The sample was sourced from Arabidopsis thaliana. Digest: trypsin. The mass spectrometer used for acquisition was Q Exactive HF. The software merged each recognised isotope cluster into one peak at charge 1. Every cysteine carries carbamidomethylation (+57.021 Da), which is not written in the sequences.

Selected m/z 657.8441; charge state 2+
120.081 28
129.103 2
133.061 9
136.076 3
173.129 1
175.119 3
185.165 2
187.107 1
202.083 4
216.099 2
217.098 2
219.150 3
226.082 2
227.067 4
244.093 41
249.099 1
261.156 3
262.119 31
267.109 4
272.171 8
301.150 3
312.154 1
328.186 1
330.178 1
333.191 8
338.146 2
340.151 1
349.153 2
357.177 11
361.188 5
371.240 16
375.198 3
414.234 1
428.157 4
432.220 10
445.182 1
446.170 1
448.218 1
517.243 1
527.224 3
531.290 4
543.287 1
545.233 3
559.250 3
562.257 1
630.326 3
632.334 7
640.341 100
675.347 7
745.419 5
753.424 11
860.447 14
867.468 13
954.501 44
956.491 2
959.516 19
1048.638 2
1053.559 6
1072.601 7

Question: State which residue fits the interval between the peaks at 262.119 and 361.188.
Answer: The residue matching the gap of 99.069 is valine (V), residue mass 99.068.

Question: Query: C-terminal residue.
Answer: That is arginine (R).

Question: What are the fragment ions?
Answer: 640.341 (y6), 954.501 (y9), 262.119 (b3), 120.081 (imm. F), 371.240 (y3), 867.468 (y8), 753.424 (y7), 333.191 (a4), 272.171 (y2), 675.347 (b7), 1053.559 (y10), 361.188 (b4), 202.083 (SN internal), 301.150 (VSN internal), 175.119 (y1), 545.233 (b6-17), 562.257 (b6), 448.218 (b5), 543.287 (y5), 312.154 (DVP internal), 414.234 (VSNI internal), 187.107 (VS internal)

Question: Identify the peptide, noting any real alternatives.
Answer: {"GGFVSNIPGDVPR": "98%"}